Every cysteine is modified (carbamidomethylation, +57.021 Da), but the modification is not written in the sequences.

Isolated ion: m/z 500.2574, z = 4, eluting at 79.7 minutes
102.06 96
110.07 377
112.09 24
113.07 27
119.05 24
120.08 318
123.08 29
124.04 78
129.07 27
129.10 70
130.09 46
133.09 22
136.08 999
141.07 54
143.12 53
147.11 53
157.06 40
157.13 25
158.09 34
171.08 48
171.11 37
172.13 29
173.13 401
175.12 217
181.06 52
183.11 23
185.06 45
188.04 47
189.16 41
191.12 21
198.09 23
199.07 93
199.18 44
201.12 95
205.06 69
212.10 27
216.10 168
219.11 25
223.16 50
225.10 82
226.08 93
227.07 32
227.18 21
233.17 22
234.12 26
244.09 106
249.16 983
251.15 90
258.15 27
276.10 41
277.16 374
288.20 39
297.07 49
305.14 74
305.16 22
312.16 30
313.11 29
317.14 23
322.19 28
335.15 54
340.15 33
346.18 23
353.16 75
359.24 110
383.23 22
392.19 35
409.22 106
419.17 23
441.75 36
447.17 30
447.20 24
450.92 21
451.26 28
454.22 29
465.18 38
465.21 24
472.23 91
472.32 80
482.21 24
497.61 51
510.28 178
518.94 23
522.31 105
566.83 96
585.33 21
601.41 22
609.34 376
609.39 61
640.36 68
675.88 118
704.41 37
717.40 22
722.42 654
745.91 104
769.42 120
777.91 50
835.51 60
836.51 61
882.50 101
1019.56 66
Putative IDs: {"NESLGM(+15.99)AFLHLCHLALR": 0.99}
PTMs: oxidation on M6
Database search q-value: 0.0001
Protein: Non-receptor tyrosine-protein kinase TYK2 (TYK2, P29597)
Organism: Homo sapiens
Residues the ladder does not order: N1-E2, S3-L4, G5-M6
What each peak is: 175.12 = y1; 288.20 = y2; 359.24 = y3; 472.32 = y4; 609.39 = y5; 769.42 = y6; 882.50 = y7; 441.75 = y7++; 1019.56 = y8; 510.28 = y8++; 566.83 = y9++; 640.36 = y10++; 675.88 = y11++; 450.92 = y11+++; 777.91 = y13++; 518.94 = y13+++; 244.09 = b2; 158.09 = y1-NH3; 745.91 = y13-CH4SO++; 226.08 = b2-H2O; 227.07 = b2-NH3; 313.11 = b3-H2O; 216.10 = a2; 258.15 = internal-SLG; 276.10 = internal-GM(+15.99)A; 322.19 = internal-HLA; 102.06 = imm(E); 110.07 = imm(H); 112.09 = imm(R-NH3); 120.08 = imm(F); 451.26 = y11+++ M+1

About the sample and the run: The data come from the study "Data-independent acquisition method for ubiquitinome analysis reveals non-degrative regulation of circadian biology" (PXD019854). Species of origin: Homo sapiens. The study develops a data-independent acquisition workflow for antibody-enriched diGly (ubiquitin remnant) peptides and applies it to TNF signaling and the circadian ubiquitinome in human cell lines. Conditions of this sample: strain: U2OS; material: cells; treatment: MG132 (proteasome inhibitor); dose: 10 µM; time: 4 h; medium: DMEM with 10% fetal bovine serum; extract: diGly (K-ε-GG) antibody enrichment; fraction: pool P1. Proteins were cut into peptides with trypsin. Acquired on Q Exactive with HCD.